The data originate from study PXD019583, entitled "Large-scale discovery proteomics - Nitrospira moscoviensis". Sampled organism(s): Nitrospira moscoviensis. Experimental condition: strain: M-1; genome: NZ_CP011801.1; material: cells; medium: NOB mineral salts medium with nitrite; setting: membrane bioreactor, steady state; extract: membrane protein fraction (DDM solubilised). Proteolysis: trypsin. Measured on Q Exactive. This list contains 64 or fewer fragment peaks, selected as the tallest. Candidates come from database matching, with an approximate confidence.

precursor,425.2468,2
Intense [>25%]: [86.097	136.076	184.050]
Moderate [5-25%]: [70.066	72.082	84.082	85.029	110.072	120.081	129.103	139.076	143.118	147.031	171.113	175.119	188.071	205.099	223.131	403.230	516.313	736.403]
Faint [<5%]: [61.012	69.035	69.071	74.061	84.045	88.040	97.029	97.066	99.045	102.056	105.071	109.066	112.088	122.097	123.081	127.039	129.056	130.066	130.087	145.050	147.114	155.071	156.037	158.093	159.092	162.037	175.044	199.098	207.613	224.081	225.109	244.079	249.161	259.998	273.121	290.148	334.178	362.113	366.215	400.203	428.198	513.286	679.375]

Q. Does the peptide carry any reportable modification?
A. Nope.

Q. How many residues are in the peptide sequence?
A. It has 7 residues.

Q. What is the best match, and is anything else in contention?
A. LGYLLDR (confident, 99%)

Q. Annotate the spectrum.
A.
Imm-L/I: 86.097
Imm-D: 88.040
Imm-R-NH3: 112.088
Imm-Y: 136.076
a2: 143.118
y1-NH3: 158.093
b2: 171.113
y1: 175.119
y2-NH3: 273.121
y2: 290.148
b3: 334.178
y3: 403.230
y4: 516.313
y5: 679.375
y6: 736.403

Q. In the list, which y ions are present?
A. y1, y2, y3, y4, y5 and y6.

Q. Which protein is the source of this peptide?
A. Uncharacterized protein (NITMOv2_3123, A0A0K2GFZ0), residues 211 to 217.

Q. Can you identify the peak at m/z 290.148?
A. For m/z 290.148, the assignment is y2: the last 2 residues (DR), charge 1+.

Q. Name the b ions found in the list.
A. b2 and b3.